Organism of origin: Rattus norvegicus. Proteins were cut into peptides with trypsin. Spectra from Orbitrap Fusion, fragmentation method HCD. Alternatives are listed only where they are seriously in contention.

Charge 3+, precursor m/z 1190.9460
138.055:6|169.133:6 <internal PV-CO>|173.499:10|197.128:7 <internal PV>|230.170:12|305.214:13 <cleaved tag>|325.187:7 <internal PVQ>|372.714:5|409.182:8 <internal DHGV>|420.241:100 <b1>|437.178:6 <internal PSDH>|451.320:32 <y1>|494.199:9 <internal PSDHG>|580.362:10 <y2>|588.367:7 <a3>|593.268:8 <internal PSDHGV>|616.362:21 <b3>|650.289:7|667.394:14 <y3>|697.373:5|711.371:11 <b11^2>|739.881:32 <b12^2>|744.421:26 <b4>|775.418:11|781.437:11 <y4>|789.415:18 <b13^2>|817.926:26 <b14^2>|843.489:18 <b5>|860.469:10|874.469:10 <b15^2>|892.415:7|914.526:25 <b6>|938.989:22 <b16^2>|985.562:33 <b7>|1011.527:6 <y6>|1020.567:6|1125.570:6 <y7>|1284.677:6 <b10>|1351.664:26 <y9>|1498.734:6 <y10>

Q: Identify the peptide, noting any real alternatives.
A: (tmtpro)-DPVQVAAPSDHGVGIEPVFPENTENSEK(tmtpro) [99%]

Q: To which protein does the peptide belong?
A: Tripeptidyl-peptidase 2 (Tpp2, Q64560), residues 537 to 564.

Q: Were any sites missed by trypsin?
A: No, none.

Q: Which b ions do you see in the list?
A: b1, b3, b4, b5, b6, b7, b10, b11, b12, b13, b14, b15 and b16.

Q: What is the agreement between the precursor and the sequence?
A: Compared with the calculated m/z (1190.9451), the error amounts to +0.7 ppm.